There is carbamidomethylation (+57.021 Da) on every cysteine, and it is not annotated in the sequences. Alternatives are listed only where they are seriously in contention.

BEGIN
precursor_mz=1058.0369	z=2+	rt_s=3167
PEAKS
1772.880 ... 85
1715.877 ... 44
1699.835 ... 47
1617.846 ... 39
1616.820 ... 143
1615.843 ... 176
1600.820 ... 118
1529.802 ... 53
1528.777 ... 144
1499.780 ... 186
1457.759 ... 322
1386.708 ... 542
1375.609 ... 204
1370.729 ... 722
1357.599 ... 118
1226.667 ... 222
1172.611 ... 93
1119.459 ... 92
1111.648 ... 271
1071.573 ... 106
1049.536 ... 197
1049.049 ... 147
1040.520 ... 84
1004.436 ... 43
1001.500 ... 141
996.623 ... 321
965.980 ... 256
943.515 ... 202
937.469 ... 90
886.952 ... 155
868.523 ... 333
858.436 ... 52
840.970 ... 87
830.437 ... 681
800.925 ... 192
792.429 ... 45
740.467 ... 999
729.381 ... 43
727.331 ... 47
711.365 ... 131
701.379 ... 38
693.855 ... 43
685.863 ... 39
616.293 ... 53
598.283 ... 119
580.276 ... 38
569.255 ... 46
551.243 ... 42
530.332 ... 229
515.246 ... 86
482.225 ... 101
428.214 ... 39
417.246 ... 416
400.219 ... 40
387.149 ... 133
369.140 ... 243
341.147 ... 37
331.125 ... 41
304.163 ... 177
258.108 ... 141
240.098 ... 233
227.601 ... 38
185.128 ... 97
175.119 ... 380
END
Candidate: LAGTGDTLCDDKQPIILER (high, 99%)
Calculated monoisotopic mass: 2114.0678 Da; Error: -4.0 ppm; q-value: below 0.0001; Source protein: Elongation factor G 2 (fusA2, Q1D777); Location: 387-405; Species: Myxococcus xanthus; Neutral mass: 2114.059 Da; Stretches of unproven order: P14-I15
Matched peaks: 175.119 is y1, 185.128 is b2, 304.163 is y2, 331.125 is GTGD internal, 400.219 is b5, 417.246 is y3, 515.246 is b6, 530.332 is y4, 598.283 is b7-H2O, 616.293 is b7, 693.855 is y11^2+, 701.379 is a8, 711.365 is b8-H2O, 729.381 is b8, 740.467 is y6, 800.925 is y13^2+, 858.436 is y14^2+, 868.523 is y7, 886.952 is y15^2+, 937.469 is y16^2+, 965.980 is y17^2+, 996.623 is y8, 1001.500 is y18^2+, 1004.436 is b10, 1049.049 is prec-H2O^2+, 1049.536 is prec-NH3^2+, 1111.648 is y9, 1119.459 is b11, 1226.667 is y10, 1357.599 is b13-H2O, 1375.609 is b13, 1386.708 is y11, 1499.780 is y12, 1600.820 is y13, 1715.877 is y14, 1772.880 is y15

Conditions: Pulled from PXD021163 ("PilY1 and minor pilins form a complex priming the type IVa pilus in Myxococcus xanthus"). The sample comes from Myxococcus xanthus DK 1622. The sample: strain: DK1622 derivative. Enzymatic digestion was performed using trypsin. What were the spectra measured on? Q Exactive.